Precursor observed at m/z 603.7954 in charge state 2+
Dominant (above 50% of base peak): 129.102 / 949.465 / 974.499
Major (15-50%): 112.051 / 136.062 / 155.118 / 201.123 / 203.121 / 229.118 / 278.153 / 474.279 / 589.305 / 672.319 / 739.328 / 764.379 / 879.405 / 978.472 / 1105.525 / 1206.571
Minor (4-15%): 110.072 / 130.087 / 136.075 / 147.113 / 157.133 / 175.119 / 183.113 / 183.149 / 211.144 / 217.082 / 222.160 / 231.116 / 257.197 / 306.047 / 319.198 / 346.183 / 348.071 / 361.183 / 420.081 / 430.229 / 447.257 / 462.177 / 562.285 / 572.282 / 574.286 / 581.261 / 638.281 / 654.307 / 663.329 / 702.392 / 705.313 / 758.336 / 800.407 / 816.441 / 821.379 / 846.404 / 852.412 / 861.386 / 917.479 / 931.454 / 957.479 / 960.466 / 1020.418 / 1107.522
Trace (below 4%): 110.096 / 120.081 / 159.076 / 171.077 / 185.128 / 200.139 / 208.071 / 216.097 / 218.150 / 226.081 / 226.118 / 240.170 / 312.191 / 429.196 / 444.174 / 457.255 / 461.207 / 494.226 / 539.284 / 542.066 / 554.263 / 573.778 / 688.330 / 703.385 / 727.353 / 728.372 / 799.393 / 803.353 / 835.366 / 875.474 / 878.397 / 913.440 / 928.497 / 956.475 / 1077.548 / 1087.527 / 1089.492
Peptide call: VEVDTTDQTAK
Conf.: 0.99
Modifications: none | Monoisotopic mass: 1205.5776 Da | Mass error: -1.1 ppm | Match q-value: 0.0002
Peak annotations: 129.10 [y1-18]; 130.09 [y1-17]; 147.11 [y1]; 200.14 [y2-18]; 201.12 [a2]; 218.15 [y2]; 229.12 [b2]; 319.20 [y3]; 430.23 [y4-17]; 447.26 [y4]; 554.26 [y10^2]; 562.29 [y5]; 663.33 [y6]; 764.38 [y7]; 861.39 [y8-18]; 879.41 [y8]; 960.47 [y9-18]; 978.47 [y9]; 1089.49 [y10-18]; 1107.52 [y10]

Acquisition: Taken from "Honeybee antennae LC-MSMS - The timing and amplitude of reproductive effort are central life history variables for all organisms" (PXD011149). Material from Apis mellifera was analysed. The study asks why honey bees selected for royal jelly production raise far more queens, focusing on sensory differences in nurse bees. Antennal proteomes of nurse bees from unselected Italian bees and royal jelly bees (3 colonies each) were compared by label-free quantification. The digesting enzyme was trypsin. Acquisition instrument: Q Exactive.